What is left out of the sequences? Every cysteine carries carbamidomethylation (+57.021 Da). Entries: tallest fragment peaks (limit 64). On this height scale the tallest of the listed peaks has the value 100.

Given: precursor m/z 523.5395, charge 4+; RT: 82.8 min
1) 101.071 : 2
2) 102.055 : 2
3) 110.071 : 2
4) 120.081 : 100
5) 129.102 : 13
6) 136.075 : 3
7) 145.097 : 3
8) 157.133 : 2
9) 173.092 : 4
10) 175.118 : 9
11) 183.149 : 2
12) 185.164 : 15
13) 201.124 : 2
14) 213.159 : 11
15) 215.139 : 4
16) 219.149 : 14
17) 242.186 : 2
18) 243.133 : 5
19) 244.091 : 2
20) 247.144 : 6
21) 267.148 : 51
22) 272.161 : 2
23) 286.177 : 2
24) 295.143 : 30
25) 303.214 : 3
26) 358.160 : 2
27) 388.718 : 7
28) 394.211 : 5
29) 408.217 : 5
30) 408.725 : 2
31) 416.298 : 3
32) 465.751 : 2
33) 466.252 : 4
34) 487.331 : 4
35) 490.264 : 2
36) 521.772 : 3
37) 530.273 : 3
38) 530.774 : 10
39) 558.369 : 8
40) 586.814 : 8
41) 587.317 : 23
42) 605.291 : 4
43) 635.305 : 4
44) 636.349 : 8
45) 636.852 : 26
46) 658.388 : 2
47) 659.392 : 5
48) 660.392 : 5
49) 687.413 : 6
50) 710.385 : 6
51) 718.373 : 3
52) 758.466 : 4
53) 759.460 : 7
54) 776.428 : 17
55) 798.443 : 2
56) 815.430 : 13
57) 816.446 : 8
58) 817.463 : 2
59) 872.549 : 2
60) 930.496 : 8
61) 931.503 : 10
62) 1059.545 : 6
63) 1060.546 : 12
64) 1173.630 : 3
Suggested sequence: FVNHHISTVLKPLDDLSR (confidence 0.90)
Modified residues: none | Formula: C94H151N27O27 | Cleavages seen: 7 of 17 | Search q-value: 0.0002 | Precursor neutral mass: 2090.129 Da | Order not fixed by the main ion series: F1-V2, N3-H5, I6-K11, D15-S17
Explained peaks:
  110.071 imm(H)
  120.081 imm(F)
  175.118 y1
  219.149 a2
  247.144 b2
  408.217 y7²⁺
  490.264 y4
  605.291 y5
  635.305 b5
  718.373 y6
  815.430 y7
Looks chimeric with: FFVLEDQEAALKR (3+), giving b2 295.143, y2 303.214, b3 394.211, y3 416.298, y5 558.369, y6 687.413, y8 930.496, y9 1059.545

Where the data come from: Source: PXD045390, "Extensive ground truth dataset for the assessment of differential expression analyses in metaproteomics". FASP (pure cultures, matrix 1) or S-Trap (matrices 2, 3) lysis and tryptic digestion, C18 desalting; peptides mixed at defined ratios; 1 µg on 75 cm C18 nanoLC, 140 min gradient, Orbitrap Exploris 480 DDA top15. Enzyme used for proteolysis: trypsin. Instrument used: Orbitrap Exploris 480. Fragmentation used: HCD.